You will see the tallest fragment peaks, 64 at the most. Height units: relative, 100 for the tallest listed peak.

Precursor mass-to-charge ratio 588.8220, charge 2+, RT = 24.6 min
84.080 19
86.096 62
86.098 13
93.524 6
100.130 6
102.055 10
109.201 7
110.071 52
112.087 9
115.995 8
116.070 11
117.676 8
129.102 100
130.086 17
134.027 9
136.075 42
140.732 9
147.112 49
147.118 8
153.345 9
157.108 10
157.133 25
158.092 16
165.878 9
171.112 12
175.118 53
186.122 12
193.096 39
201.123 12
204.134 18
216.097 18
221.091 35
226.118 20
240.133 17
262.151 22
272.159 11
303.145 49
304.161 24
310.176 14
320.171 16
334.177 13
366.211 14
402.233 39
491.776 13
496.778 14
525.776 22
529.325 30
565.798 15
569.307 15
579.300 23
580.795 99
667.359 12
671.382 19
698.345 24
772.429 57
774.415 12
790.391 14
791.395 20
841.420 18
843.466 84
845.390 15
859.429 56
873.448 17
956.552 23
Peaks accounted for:
y1-H2O 129.10
y8 843.47
imm. L/I 86.10
y7 772.43
y1 147.11
imm. Y 136.08
a2 193.10
b2 221.09
y9 956.55
y6 671.38
imm. K-NH3 84.08
y2 204.13
y1-NH3 130.09
b3 334.18
y2-H2O 186.12
internal-ATV 272.16
imm. R-NH3 112.09
Possible identities:
- GYIATVRPDGK - confident
Modifications: none; Chemical formula: C52H85N15O16; Precursor error: -0.4 ppm; Share of listed intensity explained: 39%; Bond coverage: 6 of 10; Measured neutral mass: 1175.629 Da; Residues the ladder does not order: G1-Y2, V6-D9

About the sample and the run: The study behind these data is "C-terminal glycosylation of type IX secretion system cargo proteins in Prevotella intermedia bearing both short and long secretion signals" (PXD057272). The origin of the sample is Prevotella intermedia ATCC 25611 = DSM 20706. Recorded for this sample: strain: ATCC 25611; medium: brain-heart infusion and tryptic soy broth with hemin, vitamin K and cysteine; time: 24 h growth. Protein digestion was performed with trypsin. What were the spectra measured on? Orbitrap Fusion Lumos.